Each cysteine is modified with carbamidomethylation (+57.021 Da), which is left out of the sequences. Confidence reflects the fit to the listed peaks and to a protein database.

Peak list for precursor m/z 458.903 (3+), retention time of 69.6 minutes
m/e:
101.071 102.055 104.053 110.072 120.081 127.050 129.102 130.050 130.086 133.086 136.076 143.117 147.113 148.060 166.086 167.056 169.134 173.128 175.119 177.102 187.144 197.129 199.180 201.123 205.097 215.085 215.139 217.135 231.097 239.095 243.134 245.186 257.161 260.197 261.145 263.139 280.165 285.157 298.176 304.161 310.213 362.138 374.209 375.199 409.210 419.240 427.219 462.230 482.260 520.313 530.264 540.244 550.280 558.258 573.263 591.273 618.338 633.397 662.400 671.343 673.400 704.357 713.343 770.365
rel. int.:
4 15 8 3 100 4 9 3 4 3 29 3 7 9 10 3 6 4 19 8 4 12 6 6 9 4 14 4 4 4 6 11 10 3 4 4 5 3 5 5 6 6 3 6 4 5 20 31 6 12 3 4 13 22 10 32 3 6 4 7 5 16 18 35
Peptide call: PVTEMILESAER
Certainty: almost certain
PTMs: none
Formula: C58H99N15O21S
Monoisotopic mass: 1373.6861 Da
Cleavages seen: 10 of 11
Source protein: NADH oxidase (GL50803_0033769, A0A644EYY1)
Precursor neutral mass: 1373.687 Da
Residues the ladder does not order: P1-V2
Fragment matches: 102.055 = imm E; 104.053 = imm M; 169.134 = a2; 175.119 = y1; 197.129 = b2; 280.165 = b3-H2O; 298.176 = b3; 304.161 = y2; 362.138 = int. TEM; 375.199 = y3; 409.210 = b4-H2O; 427.219 = b4; 462.230 = y4; 530.264 = y9-H2O++; 540.244 = b5-H2O; 558.258 = b5; 573.263 = y5-H2O; 591.273 = y5; 671.343 = b6; 704.357 = y6

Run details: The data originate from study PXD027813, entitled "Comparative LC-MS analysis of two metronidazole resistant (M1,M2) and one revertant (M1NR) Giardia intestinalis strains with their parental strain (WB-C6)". Taxonomy: Giardia lamblia ATCC 50803. Conditions of this sample: material: trophozoite cells; medium: TYI-S-33; strain: WB-C6; genotype: parental, metronidazole sensitive. Proteolysis: trypsin. Instrument used: Q Exactive Plus. Fragmentation used: HCD.